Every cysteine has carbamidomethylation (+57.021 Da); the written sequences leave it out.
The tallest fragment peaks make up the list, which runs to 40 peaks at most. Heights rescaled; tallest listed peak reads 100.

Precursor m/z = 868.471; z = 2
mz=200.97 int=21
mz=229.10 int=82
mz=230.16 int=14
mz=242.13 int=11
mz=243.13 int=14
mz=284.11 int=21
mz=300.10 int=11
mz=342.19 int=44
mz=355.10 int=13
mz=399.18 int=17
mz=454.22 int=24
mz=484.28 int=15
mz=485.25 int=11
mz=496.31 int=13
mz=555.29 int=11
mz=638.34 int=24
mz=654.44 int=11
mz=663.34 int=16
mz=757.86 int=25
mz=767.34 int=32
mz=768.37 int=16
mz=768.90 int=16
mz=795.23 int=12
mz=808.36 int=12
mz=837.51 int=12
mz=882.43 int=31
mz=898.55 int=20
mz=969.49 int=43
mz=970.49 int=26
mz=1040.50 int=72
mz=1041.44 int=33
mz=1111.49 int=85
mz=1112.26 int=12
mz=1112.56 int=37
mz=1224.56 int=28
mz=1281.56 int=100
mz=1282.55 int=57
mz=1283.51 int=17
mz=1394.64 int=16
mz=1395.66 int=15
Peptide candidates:
  VELIGLAASDEAIAHAR (confident, 99%)
Share of listed intensity explained: 65%
Cleavages seen: 11 of 16
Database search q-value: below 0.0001
Source protein: Probable cytosol aminopeptidase (pepA, Q11A96)
Position in protein: 161-177
Species: Trichodesmium erythraeum
Neutral mass: 1734.927 Da
Order taken from the database: V1-E2, A12-I13, A14-R17
Identified fragments: 200.97 -> a2, 229.10 -> b2, 342.19 -> b3, 454.22 -> y4, 484.28 -> a5, 638.34 -> y6, 767.34 -> y7, 768.37 -> y7+i, 882.43 -> y8, 969.49 -> y9, 970.49 -> y9+i, 1040.50 -> y10, 1041.44 -> y10+i, 1111.49 -> y11, 1224.56 -> y12, 1281.56 -> y13, 1394.64 -> y14, 1395.66 -> y14+i

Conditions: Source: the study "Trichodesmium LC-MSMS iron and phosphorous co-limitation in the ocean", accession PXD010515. This one is from Trichodesmium erythraeum IMS101. Experimental condition: strain: IMS101. The enzyme used for digestion was trypsin. MS instrument: Orbitrap Fusion. Fragment tolerance: 0.5 m/z.